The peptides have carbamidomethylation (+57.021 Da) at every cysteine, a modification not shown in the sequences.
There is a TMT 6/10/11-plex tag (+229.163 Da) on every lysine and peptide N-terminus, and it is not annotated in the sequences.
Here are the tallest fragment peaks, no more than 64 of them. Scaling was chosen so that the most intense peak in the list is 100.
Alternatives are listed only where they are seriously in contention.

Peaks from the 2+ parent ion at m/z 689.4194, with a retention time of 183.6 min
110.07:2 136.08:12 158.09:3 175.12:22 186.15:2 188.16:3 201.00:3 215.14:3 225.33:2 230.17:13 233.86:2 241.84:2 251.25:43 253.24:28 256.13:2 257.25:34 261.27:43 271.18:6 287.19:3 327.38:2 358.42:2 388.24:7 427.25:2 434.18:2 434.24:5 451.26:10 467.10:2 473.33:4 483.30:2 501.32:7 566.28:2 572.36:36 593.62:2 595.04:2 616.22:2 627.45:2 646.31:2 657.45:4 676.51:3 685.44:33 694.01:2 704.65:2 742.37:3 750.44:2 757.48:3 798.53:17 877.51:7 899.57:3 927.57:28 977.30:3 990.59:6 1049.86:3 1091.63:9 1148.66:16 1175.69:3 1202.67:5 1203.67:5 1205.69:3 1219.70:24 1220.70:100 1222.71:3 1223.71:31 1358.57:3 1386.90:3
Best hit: GTLALLEYLR
Confidence: near certain
Mods: only the fixed ones
Calculated monoisotopic mass: 1376.8230 Da
Error: +0.9 ppm
Share of listed intensity explained: 36%
Observed mass: 1376.824 Da
Residues the ladder does not order: Y8-L9
Ion assignments: Imm-Y = 136.08 | y1-NH3+ = 158.09 | y1+ = 175.12 | intact tag = 230.17 | y2-NH3+ = 271.18 | b1+ = 287.19 | b2+ = 388.24 | internal-ALLE = 427.25 | y3-NH3+ = 434.24 | y3+ = 451.26 | a3+ = 473.33 | b3+ = 501.32 | b4+ = 572.36 | a5+ = 657.45 | b5+ = 685.44 | b6+ = 798.53 | y7+ = 877.51 | a7+ = 899.57 | b7+ = 927.57 | y8+ = 990.59 | y9+ = 1091.63

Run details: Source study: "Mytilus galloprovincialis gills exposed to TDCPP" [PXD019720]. The sample was obtained from Mytilus galloprovincialis. Sample conditions: run type: fraction series; material: gills; mixed conditions: control, solvent control (acetone) and TDCPP 10 µg/L at 7 and 28 days; extract: high pH reversed-phase peptide fraction; fraction: fraction 7. Enzyme used for proteolysis: trypsin. Data were collected on LTQ Orbitrap Elite.